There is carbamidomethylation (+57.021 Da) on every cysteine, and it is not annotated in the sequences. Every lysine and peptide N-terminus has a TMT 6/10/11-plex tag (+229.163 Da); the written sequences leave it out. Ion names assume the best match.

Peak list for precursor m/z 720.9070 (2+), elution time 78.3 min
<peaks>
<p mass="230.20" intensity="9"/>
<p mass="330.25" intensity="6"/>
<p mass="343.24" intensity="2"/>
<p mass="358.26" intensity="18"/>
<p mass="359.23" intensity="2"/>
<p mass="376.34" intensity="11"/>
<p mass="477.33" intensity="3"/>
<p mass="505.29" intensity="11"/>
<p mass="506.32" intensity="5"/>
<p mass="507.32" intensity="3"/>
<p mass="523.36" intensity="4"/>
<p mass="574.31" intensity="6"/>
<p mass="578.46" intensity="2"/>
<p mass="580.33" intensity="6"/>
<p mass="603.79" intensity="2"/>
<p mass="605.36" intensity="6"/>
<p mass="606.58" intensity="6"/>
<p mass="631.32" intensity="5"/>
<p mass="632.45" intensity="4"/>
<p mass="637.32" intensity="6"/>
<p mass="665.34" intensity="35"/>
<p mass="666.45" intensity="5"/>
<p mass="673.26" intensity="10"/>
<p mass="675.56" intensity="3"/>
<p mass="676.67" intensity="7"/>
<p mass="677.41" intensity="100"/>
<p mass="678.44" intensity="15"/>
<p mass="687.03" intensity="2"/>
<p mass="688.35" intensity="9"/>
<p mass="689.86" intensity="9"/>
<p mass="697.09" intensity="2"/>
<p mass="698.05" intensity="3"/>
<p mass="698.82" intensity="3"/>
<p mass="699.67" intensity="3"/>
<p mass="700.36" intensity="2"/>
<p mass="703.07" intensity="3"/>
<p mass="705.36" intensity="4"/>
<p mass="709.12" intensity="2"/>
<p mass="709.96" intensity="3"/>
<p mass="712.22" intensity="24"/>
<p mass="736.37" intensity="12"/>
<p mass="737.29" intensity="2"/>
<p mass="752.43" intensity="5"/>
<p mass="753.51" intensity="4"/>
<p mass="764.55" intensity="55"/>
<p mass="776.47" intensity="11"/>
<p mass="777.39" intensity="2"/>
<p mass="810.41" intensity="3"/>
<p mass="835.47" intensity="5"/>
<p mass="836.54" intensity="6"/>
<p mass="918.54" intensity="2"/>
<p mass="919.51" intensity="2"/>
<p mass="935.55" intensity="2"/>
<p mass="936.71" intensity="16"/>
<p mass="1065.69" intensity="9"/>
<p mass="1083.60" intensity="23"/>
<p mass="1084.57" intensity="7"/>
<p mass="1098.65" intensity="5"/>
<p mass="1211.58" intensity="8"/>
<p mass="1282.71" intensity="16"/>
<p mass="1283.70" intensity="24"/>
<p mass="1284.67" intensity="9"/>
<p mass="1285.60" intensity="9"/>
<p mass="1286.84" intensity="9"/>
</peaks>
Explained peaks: 677.41 is y4, 764.55 is b4, 665.34 is b3, 712.22 is p-18^2+, 1083.60 is y7, 358.26 is b1, 936.71 is y6, 678.44 is y4 isotope, 505.29 is b2, 776.47 is y5, 376.34 is y1, 1065.69 is b7, 1084.57 is y7 isotope, 330.25 is a1, 580.33 is y3, 637.32 is a3, 666.45 is b3 isotope, 523.36 is y2, 477.33 is a2, 777.39 is y5 isotope, 919.51 is y6-17
Top hit: QFCVPGFK
P(correct): 99%
PTMs: only the fixed ones
Chemical formula: C62[13C]8H107N13[15N]2O15S
Monoisotopic mass: 1439.8001 Da
Source protein: Choline transporter-like protein 2 (SLC44A2, Q8IWA5)
Position in protein: 137-144
Observed mass: 1439.799 Da
Residues the ladder does not order: none

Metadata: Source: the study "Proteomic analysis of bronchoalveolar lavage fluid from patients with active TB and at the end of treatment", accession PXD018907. The specimen is from Homo sapiens. Conditions of this sample: material: bronchoalveolar lavage fluid supernatant; mixed groups: active TB pretreatment and end of treatment in one TMT set; extract: albumin and IgG depleted, C18 StageTip fractionated peptides; fraction: fraction 9. Digestion: trypsin. Instrument = Orbitrap Fusion Lumos; fragmentation = CID. MS2 resolution: low (0.5 m/z tolerance).